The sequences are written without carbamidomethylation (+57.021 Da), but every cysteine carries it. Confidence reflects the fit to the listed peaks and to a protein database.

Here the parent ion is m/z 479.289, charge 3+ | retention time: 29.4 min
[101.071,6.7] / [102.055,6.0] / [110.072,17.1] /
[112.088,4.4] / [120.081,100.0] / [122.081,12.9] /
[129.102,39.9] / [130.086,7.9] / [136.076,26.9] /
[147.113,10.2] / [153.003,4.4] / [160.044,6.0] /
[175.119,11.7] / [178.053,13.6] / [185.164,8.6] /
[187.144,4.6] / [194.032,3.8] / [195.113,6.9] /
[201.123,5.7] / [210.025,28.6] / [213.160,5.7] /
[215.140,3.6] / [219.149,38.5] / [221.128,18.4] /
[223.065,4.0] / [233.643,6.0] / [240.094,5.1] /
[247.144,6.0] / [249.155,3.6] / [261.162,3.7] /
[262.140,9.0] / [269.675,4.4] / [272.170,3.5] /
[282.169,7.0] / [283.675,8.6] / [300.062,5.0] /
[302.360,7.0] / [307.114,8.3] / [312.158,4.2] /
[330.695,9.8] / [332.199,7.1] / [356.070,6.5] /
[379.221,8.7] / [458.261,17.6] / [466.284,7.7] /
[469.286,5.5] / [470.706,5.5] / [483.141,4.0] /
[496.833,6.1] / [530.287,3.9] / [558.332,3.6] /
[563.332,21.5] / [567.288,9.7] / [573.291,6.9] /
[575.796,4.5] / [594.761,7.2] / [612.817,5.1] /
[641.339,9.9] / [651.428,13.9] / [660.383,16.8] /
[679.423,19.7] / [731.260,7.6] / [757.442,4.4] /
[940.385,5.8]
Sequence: AR(+14.02)NLPLPPPPPPR, very likely, 85%
Monoisotopic mass: 1434.8460 Da | Intensity explained: 21% | Protein: Heterogeneous nuclear ribonucleoprotein K (HNRNPK, P61978) | Taxon: Homo sapiens | Residues whose order the peaks leave open: A1-L4
What each peak is: 112.09 (immonium R-NH3); 175.12 (y1); 233.64 (y4^2+); 272.17 (y2); 282.17 (y5^2+); 283.68 (b5^2+); 330.70 (y6^2+); 379.22 (y7^2+); 466.28 (y4); 469.29 (b4); 563.33 (y5); 651.43 (a6); 660.38 (y6); 679.42 (b6); 757.44 (y7)

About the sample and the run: Taxonomy: Homo sapiens. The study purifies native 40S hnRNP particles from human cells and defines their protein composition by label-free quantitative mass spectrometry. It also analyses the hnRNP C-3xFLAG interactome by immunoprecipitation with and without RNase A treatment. The enzyme used for digestion was trypsin.